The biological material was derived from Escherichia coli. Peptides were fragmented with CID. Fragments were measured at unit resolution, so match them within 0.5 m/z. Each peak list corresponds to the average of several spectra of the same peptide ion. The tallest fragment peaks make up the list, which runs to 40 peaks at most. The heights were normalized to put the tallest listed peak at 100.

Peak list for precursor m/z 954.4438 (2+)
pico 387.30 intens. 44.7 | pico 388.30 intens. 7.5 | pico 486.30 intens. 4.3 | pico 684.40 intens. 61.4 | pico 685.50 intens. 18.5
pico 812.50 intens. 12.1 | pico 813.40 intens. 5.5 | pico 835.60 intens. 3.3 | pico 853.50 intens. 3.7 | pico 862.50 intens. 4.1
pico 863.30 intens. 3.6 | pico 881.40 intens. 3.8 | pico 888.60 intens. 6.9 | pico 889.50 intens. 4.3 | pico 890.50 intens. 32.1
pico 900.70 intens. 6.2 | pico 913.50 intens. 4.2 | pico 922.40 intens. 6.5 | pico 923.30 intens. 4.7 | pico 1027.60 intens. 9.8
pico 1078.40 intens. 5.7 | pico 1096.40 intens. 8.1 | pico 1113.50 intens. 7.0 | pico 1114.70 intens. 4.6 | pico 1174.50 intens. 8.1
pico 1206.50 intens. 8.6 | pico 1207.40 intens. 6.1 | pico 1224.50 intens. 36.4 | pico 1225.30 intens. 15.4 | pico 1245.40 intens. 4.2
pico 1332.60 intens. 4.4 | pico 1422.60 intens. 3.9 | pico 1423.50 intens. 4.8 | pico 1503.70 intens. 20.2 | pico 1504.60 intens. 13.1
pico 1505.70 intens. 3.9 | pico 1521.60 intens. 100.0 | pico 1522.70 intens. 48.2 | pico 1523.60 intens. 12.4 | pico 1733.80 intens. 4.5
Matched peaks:
* 387.30 = y3 +PDR
* 486.30 = y4 +V
* 684.40 = y6 +PT
* 812.50 = y7 +Q
* 1027.60 = y9 +SQ
* 1174.50 = y10 +M(+15.99)
* 1245.40 = y11 +A
* 1332.60 = y12 +S
* 862.50 = y15++ +FED
* 881.40 = b8
* 1096.40 = b10 +SQ
* 1224.50 = b11 +Q
* 1422.60 = b13 +PT
* 1521.60 = b14 +V
* 1733.80 = b16 +PD
* 922.40 = y8-H2O
* 1078.40 = b10-H2O
* 1206.50 = b11-H2O
* 1503.70 = b14-H2O
* 388.30 = y3 isotope
* 685.50 = y6 isotope
* 813.40 = y7 isotope
* 923.30 = y8-H2O isotope
* 1225.30 = b11 isotope
* 1504.60 = b14-H2O isotope
* 1522.70 = b14 isotope
Matches:
#1 ALFEDSAM(+15.99)SQQPTVPDR (confidence 99%)
Theoretical neutral mass: 1906.8731 Da
Explained intensity: 82%
Backbone bonds with an ion: 10 of 16
Source protein: Trifunctional NAD biosynthesis/regulator protein NadR (nadR, P27278)
Protein's organism: Escherichia coli
Order taken from the database: A1-L2, F3-D5, S9-Q10, P12-T13, P15-D16